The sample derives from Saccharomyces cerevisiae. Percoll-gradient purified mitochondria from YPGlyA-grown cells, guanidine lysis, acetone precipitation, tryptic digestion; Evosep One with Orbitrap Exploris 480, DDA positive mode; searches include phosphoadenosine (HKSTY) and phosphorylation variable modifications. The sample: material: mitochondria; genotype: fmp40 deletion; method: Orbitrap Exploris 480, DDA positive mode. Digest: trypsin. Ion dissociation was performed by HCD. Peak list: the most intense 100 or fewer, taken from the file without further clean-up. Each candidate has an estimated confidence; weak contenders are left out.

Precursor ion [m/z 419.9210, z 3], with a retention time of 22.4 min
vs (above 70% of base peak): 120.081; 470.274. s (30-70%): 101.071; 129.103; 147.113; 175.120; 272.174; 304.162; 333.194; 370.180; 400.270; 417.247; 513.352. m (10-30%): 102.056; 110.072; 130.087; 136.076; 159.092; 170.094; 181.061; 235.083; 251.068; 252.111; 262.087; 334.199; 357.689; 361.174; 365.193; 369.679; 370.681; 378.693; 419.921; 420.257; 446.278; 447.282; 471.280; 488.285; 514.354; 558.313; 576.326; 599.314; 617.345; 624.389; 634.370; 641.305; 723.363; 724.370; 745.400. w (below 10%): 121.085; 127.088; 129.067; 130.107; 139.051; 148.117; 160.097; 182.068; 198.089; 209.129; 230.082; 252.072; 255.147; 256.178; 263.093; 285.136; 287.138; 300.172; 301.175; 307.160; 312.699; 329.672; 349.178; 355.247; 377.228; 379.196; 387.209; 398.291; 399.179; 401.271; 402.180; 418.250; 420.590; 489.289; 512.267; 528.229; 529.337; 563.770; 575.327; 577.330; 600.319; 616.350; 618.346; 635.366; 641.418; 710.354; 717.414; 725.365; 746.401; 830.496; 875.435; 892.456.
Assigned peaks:
- 101.071: imm(Q)
- 120.081: imm(F)
- 121.085: imm(F) M+1
- 175.120: y1
- 255.147: y2-NH3
- 256.178: b2
- 272.174: y2
- 300.172: b5-H2O++
- 312.699: y5-NH3++
- 355.247: b3
- 400.270: y3
- 401.271: y3 M+1
- 419.921: prec+++
- 420.257: prec+++ M+1
- 420.590: prec+++ M+2
- 470.274: b4
- 471.280: b4 M+1
- 513.352: y4
- 514.354: y4 M+1
- 617.345: b5
- 618.346: b5 M+1
- 624.389: y5-NH3
- 641.418: y5
- 745.400: b6
- 746.401: b6 M+1
Suggested sequence: RVVDFQIKPR (0.99)
PTMs: none | Error: +4.6 ppm | Matched intensity: 39% | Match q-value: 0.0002 | From protein: Probable electron transfer flavoprotein subunit beta (CIR1, P42940) | Position in protein: 15-24 | Species: Saccharomyces cerevisiae | Measured neutral mass: 1256.741 Da | Order not fixed by the main ion series: R1-V2